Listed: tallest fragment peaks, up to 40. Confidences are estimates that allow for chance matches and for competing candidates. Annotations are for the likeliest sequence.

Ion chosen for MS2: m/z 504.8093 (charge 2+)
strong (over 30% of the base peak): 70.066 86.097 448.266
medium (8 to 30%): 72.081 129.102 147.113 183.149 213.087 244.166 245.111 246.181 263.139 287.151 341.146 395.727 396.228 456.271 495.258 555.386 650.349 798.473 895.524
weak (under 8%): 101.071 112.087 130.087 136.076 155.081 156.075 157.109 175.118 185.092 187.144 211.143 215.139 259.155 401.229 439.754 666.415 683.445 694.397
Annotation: 70.066 -> P immonium, 72.081 -> V immonium, 86.097 -> L/I immonium, 101.071 -> Q immonium, 129.102 -> y1-H2O, 130.087 -> y1-NH3, 147.113 -> y1, 183.149 -> a2, 185.092 -> int(PD-CO), 211.143 -> b2, 213.087 -> int(PD), 246.181 -> y2, 341.146 -> int(PDQ), 439.754 -> y8-NH3++, 448.266 -> y8++, 555.386 -> y5, 650.349 -> b6, 666.415 -> y6-NH3, 683.445 -> y6, 798.473 -> y7, 895.524 -> y8
Rank 1: LPDQPVIVK, probability 0.99
Modifications: none | Calculated monoisotopic mass: 1007.6015 Da | Share of listed intensity explained: 70% | Cleavages seen: 7 of 8 | From protein: Large ribosomal subunit protein uL15 (PSYICH_LOCUS5998, A0A9P0CMT3) | Location: 80-88 | Protein's organism: Psylliodes chrysocephalus | Precursor neutral mass: 1007.604 Da

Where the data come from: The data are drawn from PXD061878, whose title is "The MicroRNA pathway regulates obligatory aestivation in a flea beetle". The specimen is from Psylliodes chrysocephalus. Proteolytic enzyme: trypsin. Spectra from Q Exactive, fragmentation method HCD.